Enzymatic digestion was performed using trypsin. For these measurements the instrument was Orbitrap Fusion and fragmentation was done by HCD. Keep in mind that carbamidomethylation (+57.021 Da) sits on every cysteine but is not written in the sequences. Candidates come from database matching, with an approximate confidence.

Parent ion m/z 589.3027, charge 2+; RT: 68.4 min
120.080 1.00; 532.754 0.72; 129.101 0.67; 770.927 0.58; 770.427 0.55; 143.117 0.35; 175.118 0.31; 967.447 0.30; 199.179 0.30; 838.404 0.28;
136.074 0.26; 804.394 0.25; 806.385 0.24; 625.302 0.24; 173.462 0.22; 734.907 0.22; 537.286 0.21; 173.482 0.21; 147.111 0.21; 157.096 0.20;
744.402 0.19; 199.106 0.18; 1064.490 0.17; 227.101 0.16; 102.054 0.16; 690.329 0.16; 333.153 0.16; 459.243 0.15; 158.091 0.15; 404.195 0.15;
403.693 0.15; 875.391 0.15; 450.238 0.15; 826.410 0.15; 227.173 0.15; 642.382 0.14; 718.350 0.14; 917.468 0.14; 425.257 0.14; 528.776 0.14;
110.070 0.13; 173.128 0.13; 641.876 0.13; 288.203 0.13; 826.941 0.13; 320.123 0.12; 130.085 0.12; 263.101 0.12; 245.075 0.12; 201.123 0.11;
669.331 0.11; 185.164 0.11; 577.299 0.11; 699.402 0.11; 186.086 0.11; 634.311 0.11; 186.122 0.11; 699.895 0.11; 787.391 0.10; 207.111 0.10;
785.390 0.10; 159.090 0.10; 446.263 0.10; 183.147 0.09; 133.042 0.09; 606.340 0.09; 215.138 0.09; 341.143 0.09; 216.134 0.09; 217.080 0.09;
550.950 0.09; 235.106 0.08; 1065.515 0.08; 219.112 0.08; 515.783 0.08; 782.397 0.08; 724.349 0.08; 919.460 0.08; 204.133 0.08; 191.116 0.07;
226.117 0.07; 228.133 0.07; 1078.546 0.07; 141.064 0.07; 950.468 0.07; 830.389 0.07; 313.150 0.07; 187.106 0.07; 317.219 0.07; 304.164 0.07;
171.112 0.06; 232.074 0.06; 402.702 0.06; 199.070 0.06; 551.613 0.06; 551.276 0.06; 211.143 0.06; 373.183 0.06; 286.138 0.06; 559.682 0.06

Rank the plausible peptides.
1. LPENFMEGLK (confidence 0.95)

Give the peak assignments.
147.111 -> y1, 317.219 -> y3, 446.263 -> y4, 577.299 -> y5, 838.404 -> y7, 967.447 -> y8, 1064.490 -> y9, 532.754 -> y9++, 211.143 -> b2, 129.101 -> y1-H2O, 130.085 -> y1-NH3, 183.147 -> a2, 341.143 -> int. PEN, 102.054 -> immonium E, 120.080 -> immonium F
Further peaks fit a co-eluting peptide: NAFACFDEEGSGFIHEDHLR (4+), giving 175.118 -> y1, 186.086 -> b2, 288.203 -> y2, 333.153 -> b3, 425.257 -> y3, 669.331 -> y5, 806.385 -> y6